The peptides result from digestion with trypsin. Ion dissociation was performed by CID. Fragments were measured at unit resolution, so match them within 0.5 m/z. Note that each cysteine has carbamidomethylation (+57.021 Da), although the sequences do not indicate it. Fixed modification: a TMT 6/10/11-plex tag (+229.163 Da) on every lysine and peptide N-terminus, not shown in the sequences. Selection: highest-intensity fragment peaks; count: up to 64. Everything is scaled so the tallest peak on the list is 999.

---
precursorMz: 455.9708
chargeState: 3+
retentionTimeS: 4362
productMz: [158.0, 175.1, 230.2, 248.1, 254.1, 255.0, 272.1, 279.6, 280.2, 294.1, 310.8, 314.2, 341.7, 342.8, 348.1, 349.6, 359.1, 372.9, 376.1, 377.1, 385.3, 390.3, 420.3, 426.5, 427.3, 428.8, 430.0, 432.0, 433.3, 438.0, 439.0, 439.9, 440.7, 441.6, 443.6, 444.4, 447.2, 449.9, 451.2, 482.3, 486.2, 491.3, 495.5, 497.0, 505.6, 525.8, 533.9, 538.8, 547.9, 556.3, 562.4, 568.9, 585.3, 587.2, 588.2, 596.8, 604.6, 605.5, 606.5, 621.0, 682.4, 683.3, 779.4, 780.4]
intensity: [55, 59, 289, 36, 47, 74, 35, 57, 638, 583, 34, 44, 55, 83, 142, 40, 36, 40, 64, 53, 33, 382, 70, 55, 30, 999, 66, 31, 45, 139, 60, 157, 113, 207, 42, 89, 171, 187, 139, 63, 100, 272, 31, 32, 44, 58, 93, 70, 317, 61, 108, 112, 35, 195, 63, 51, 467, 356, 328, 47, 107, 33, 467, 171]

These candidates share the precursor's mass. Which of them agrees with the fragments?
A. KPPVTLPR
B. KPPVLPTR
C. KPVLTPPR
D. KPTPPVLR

KPPVTLPR, labeled A. The number of matched b and y ions is 16 for A, 14 for B, 11 for C and 10 for D.

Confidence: very high, 99%
Ion assignments: 175.1: y1, 272.1: y2, 294.1: b1^2, 341.7: y6^2, 342.8: b2^2, 385.3: y3, 390.3: y7^2, 449.9: precursor-18^3, 486.2: y4, 491.3: b5^2, 547.9: b6^2, 585.3: y5, 587.2: b1 or b7-18^2, 682.4: y6, 683.3: y6 isotope, 779.4: y7, 780.4: y7 isotope